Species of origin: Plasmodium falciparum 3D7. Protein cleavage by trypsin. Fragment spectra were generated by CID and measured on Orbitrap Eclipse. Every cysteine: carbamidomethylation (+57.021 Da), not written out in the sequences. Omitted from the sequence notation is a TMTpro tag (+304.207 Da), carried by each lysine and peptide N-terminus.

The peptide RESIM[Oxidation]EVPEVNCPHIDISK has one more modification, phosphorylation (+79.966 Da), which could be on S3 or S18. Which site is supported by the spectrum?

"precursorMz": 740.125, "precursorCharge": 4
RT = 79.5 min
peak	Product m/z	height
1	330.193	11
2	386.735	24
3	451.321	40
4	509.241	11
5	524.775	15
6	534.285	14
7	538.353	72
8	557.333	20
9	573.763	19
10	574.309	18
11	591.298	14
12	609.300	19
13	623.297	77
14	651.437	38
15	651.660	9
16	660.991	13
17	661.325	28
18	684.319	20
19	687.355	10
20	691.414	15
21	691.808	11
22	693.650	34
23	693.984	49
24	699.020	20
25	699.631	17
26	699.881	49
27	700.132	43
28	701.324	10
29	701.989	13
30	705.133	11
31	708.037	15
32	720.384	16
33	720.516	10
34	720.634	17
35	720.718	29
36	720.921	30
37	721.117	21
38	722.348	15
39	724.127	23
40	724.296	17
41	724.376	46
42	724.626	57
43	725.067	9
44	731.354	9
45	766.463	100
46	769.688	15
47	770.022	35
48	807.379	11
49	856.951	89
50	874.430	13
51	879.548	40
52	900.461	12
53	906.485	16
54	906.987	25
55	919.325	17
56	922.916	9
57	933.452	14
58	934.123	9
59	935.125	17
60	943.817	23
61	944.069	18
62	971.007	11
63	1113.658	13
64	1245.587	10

When tested against b7++ at 623.297, y4 at 766.463 and y12++ at 856.951, the placement at S3 holds and the placement at S18 does not. Site = S3; peptide = RES[Phospho]IM[Oxidation]EVPEVNCPHIDISK.

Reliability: near certain
Fragment matches:
451.32: y1
538.35: y2
651.44: y3
766.46: y4
879.55: y5
1113.66: y7
557.33: y7++
856.95: y12++
906.49: y13++
971.01: y14++
509.24: b5++
573.76: b6++
1245.59: b7
623.30: b7++
922.92: b12++
693.65: b14+++
769.69: b16+++
807.38: b17+++
330.19: b3-H3PO4++
386.74: b4-H3PO4++
524.78: b6-H3PO4++
574.31: b7-H3PO4++
687.36: b9-H3PO4++
724.13: prec-CH4SO++++
693.98: b14+++ isotope
724.38: prec-CH4SO++++ isotope
724.63: prec-CH4SO++++ 2nd isotope
770.02: b16+++ isotope
906.99: y13++ isotope